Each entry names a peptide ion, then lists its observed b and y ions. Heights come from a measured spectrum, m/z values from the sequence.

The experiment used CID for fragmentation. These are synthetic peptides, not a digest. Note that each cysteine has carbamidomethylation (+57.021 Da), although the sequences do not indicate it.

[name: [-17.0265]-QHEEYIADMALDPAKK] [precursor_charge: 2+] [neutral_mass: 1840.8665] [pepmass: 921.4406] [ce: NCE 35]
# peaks
    275.208: 20 (y(2))
    346.245: 10 (y(3))
    378.141: 170 (b(3))
    443.298: 859 (y(4))
    507.183: 549 (b(4))
    558.325: 130 (y(5))
    642.782: 190 (b(11)²⁺)
    670.247: 999 (b(5))
    671.409: 340 (y(6))
    732.874: 20 (y(13)²⁺)
    742.446: 200 (y(7))
    783.331: 450 (b(6))
    784.340: 130 (b(14)²⁺)
    797.395: 70 (y(14)²⁺)
    848.388: 20 (b(15)²⁺)
    854.368: 210 (b(7))
    873.486: 639 (y(8))
    969.395: 619 (b(8))
    988.513: 360 (y(9))
    1059.550: 889 (y(10))
    1100.435: 200 (b(9))
    1171.472: 340 (b(10))
    1172.634: 569 (y(11))
    1284.557: 140 (b(11))
    1335.698: 250 (y(12))
    1399.583: 719 (b(12))
    1464.740: 90 (y(13))
    1567.673: 40 (b(14))
    1593.783: 30 (y(14))
    1695.768: 30 (b(15))

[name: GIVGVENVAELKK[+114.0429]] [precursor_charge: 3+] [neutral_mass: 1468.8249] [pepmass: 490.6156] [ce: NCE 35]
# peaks
    171.113: 50 (b(2))
    270.181: 40 (b(3))
    327.203: 10 (b(4))
    351.711: 10 (y(5)²⁺)
    426.271: 20 (b(5))
    522.788: 50 (y(8)²⁺)
    572.322: 40 (y(9)²⁺)
    600.833: 460 (y(10)²⁺)
    631.377: 20 (y(4))
    650.367: 999 (y(11)²⁺)
    702.414: 20 (y(5))

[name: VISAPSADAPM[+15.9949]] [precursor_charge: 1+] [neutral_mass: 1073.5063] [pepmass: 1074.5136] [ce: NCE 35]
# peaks
    334.143: 30 (y(3))
    371.229: 240 (b(4))
    449.170: 10 (y(4))
    468.282: 40 (b(5))
    520.207: 30 (y(5))
    555.314: 100 (b(6))
    607.239: 30 (y(6))
    626.351: 100 (b(7))
    704.292: 999 (y(7))
    741.378: 260 (b(8))
    775.329: 270 (y(8))
    812.415: 839 (b(9))
    862.361: 320 (y(9))
    909.468: 100 (b(10))

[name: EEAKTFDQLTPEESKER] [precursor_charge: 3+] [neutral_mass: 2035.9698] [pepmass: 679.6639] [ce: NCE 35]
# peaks
    304.162: 20 (y(2))
    432.257: 20 (y(3))
    437.717: 480 (y(7)²⁺)
    458.225: 20 (b(4))
    475.217: 20 (b(8)²⁺)
    488.241: 180 (y(8)²⁺)
    519.289: 60 (y(4))
    531.759: 20 (b(9)²⁺)
    544.783: 20 (y(9)²⁺)
    559.272: 40 (b(5))
    582.283: 70 (b(10)²⁺)
    608.812: 160 (y(10)²⁺)
    630.809: 60 (b(11)²⁺)
    648.331: 90 (y(5))
    666.326: 20 (y(11)²⁺)
    706.341: 20 (b(6))
    739.860: 70 (y(12)²⁺)
    777.374: 70 (y(6))
    790.384: 220 (y(13)²⁺)
    803.368: 90 (b(14)²⁺)
    821.368: 80 (b(7))
    854.431: 50 (y(14)²⁺)
    874.427: 999 (y(7))
    889.950: 130 (y(15)²⁺)
    931.936: 150 (b(16)²⁺)
    949.426: 50 (b(8))
    975.474: 150 (y(8))
    1062.510: 40 (b(9))
    1088.558: 10 (y(9))
    1163.558: 70 (b(10))

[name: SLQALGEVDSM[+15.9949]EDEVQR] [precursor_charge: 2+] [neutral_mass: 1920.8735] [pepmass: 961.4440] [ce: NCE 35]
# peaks
    303.178: 112 (y(2))
    329.182: 41 (b(3))
    400.219: 112 (b(4))
    402.246: 265 (y(3))
    513.303: 235 (b(5))
    531.289: 184 (y(4))
    570.325: 51 (b(6))
    612.264: 31 (y(10)²⁺)
    646.315: 224 (y(5))
    676.785: 20 (y(11)²⁺)
    699.367: 275 (b(7))
    705.296: 20 (y(12)²⁺)
    761.838: 41 (y(13)²⁺)
    775.358: 204 (y(6))
    797.357: 163 (y(14)²⁺)
    798.436: 479 (b(8))
    861.386: 143 (y(15)²⁺)
    913.463: 265 (b(9))
    917.928: 204 (y(16)²⁺)
    922.393: 235 (y(7))
    1000.495: 61 (b(10))
    1009.425: 459 (y(8))
    1124.452: 999 (y(9))
    1147.530: 102 (b(11))
    1223.521: 540 (y(10))
    1276.573: 133 (b(12))
    1352.563: 184 (y(11))
    1391.599: 184 (b(13))
    1409.585: 703 (y(12))
    1520.642: 173 (b(14))
    1522.669: 194 (y(13))
    1593.706: 112 (y(14))
    1619.710: 214 (b(15))
    1721.765: 20 (y(15))
    1747.769: 133 (b(16))

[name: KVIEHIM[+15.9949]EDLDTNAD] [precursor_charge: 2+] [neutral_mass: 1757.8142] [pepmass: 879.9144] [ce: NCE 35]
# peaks
    319.125: 10 (y(3))
    341.255: 20 (b(3))
    420.173: 30 (y(4))
    470.297: 40 (b(4))
    535.199: 20 (y(5))
    556.276: 30 (b(9)²⁺)
    607.356: 60 (b(5))
    612.818: 40 (b(10)²⁺)
    648.284: 50 (y(6))
    670.332: 100 (b(11)²⁺)
    720.440: 280 (b(6))
    763.310: 40 (y(7))
    766.333: 20 (y(13)²⁺)
    777.877: 280 (b(13)²⁺)
    813.396: 999 (b(14)²⁺)
    815.867: 170 (y(14)²⁺)
    867.476: 90 (b(7))
    892.353: 20 (y(8))
    996.518: 110 (b(8))
    1039.388: 100 (y(9))
    1111.545: 160 (b(9))
    1152.473: 40 (y(10))
    1224.629: 220 (b(10))
    1289.531: 70 (y(11))
    1339.656: 260 (b(11))
    1418.574: 50 (y(12))
    1440.704: 70 (b(12))
    1531.658: 20 (y(13))

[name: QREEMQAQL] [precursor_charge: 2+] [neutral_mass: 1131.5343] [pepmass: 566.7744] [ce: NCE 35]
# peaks
    260.160: 60 (y(2))
    331.198: 30 (y(3))
    401.679: 20 (b(6)²⁺)
    437.198: 110 (b(7)²⁺)
    459.256: 20 (y(4))
    501.227: 999 (b(8)²⁺)
    543.252: 20 (b(4))
    590.297: 10 (y(5))
    674.293: 40 (b(5))
    802.351: 80 (b(6))
    873.388: 100 (b(7))
    1001.447: 20 (b(8))

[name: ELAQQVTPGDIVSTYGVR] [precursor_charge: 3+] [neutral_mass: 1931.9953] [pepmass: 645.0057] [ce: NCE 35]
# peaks
    331.209: 125 (y(3))
    494.272: 250 (y(4))
    570.288: 125 (b(5))
    582.306: 500 (y(11)²⁺)
    595.320: 250 (y(5))
    669.357: 749 (b(6))
    682.352: 999 (y(6))
    746.394: 374 (y(14)²⁺)
    770.404: 500 (b(7))
    781.420: 374 (y(7))
    1039.505: 250 (b(10))
    1152.589: 250 (b(11))